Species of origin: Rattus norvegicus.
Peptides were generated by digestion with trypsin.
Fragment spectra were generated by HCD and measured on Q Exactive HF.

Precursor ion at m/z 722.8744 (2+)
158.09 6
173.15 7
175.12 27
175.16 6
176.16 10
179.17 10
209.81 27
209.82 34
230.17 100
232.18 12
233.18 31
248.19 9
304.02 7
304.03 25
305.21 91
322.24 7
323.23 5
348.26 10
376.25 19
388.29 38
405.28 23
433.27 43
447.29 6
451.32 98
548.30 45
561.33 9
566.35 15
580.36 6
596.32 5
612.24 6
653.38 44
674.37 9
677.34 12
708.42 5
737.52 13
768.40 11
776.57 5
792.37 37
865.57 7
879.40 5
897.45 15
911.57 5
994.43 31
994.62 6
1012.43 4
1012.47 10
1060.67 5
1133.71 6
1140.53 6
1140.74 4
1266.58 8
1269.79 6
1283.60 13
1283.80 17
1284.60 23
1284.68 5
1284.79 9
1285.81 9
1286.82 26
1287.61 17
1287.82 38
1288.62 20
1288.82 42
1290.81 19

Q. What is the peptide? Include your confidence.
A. {"(tmtpro)-QDEDSDK(tmtpro)": "confident"}

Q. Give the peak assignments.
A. 305.21 is tag ion; 405.28 is a1; 433.27 is b1; 451.32 is y1; 548.30 is b2; 566.35 is y2; 653.38 is y3; 677.34 is b3; 768.40 is y4; 792.37 is b4; 879.40 is b5; 897.45 is y5; 994.43 is b6; 1012.47 is y6

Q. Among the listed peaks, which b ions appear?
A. b1, b2, b3, b4, b5 and b6.

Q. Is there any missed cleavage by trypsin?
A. None.

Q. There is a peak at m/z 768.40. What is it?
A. That's y4 at m/z 768.40, in other words the last 4 residues (DSDK), charge 1+.

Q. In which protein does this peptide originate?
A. V-type proton ATPase subunit a (Tcirg1, A0A8I5ZND3), residues 677 to 683; it is shared, with other genes numbering 1.